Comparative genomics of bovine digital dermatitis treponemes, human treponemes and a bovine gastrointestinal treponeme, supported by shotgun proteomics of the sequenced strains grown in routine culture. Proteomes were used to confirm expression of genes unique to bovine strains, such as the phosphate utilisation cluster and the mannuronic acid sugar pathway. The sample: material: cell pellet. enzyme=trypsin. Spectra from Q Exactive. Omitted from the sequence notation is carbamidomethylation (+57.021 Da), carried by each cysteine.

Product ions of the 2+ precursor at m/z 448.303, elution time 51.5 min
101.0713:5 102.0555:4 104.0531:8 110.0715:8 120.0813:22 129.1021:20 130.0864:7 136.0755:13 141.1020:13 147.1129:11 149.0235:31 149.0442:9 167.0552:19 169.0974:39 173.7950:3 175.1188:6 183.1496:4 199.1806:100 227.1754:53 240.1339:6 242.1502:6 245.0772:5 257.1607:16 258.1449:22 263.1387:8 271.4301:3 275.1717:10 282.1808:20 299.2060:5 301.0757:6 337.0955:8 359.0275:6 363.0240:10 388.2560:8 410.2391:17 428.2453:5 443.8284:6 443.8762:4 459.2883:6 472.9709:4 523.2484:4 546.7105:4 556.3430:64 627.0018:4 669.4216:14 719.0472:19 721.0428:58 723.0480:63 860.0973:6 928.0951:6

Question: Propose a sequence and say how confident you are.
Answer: LLIPALQK
How sure: high

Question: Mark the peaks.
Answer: a2 at 199.1806, y5 at 556.3430, b2 at 227.1754, y2-NH3 at 258.1449, y1-H2O at 129.1021, IPA internal at 282.1808, PALQ internal at 410.2391, y2-H2O at 257.1607, y6 at 669.4216, y1 at 147.1129, y2 at 275.1717, y3 at 388.2560, y1-NH3 at 130.0864, y4 at 459.2883, immonium Q at 101.0713

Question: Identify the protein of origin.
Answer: AMP-binding enzyme (FUT82_16200, A0A0B7GZZ9, Treponema phagedenis), residues 238 to 245 (other genes whose proteins hold it: 1).

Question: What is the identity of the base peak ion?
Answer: The ion a2 accounts for m/z 199.1806: the first 2 residues (LL), charge 1+, minus CO.

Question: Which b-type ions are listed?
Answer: b2.

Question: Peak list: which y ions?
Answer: y1, y2, y3, y4, y5 and y6.